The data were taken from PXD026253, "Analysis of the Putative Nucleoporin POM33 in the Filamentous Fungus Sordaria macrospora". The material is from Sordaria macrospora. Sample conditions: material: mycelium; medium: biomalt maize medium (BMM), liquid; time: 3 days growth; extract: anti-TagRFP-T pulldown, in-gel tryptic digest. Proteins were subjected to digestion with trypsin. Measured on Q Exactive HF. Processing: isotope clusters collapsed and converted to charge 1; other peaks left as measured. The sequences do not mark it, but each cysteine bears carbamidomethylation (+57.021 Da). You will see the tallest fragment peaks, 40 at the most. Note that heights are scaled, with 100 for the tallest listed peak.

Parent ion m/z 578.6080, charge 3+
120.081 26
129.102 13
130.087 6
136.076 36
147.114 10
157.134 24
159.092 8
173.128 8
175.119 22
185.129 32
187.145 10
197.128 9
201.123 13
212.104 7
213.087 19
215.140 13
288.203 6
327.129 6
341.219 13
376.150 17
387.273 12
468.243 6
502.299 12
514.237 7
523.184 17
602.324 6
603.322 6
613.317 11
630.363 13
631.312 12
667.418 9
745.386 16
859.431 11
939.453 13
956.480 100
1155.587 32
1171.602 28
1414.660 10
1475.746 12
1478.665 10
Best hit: IAAPDYM[Oxidation]PNDQDVLR
Est. probability: 99%
Modifications: oxidation on M7 | Chemical formula: C74H116N20O26S | Error: -4.0 ppm | Intensity explained: 63% | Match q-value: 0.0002
What each peak is:
imm(Y): 136.076
a2: 157.134
y1: 175.119
b2: 185.129
PN internal: 212.104
PD internal: 213.087
y2: 288.203
PND internal: 327.129
PDY internal: 376.150
y3: 387.273
b5: 468.243
y4: 502.299
PDYM[Oxidation] internal: 523.184
y5: 630.363
b6: 631.312
y6: 745.386
y7: 859.431
y8-NH3: 939.453
y8: 956.480
y12-CH4SO: 1414.660
y12: 1478.665